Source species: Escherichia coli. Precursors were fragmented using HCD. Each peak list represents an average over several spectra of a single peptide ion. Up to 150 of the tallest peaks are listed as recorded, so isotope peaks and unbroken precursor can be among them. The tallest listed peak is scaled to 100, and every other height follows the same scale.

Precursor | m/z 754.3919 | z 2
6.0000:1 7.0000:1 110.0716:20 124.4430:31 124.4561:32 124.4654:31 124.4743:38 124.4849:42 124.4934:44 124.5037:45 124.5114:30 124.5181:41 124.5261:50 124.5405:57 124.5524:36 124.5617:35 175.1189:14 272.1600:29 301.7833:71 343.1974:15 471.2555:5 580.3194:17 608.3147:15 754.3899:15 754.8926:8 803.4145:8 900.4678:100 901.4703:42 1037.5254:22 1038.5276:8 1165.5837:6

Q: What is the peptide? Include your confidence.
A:
* SAIAQHPHYNTIR - confident, 99%

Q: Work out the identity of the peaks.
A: Imm-H = 110.0716 | y1 = 175.1189 | b3 = 272.1600 | b4 = 343.1974 | b5 = 471.2555 | a6 = 580.3194 | b6 = 608.3147 | precursor(2+) = 754.3899 | precursor(2+) iso1 = 754.8926 | y6 = 803.4145 | y7 = 900.4678 | y7 iso1 = 901.4703 | y8 = 1037.5254 | y8 iso1 = 1038.5276 | y9 = 1165.5837

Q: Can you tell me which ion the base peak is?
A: For m/z 900.4678, the assignment is y7: the last 7 residues (PHYNTIR), charge 1+.

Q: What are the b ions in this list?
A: b3, b4, b5 and b6.

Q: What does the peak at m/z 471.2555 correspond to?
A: Peak at m/z 471.2555, assigned b5: the first 5 residues (SAIAQ), charge 1+.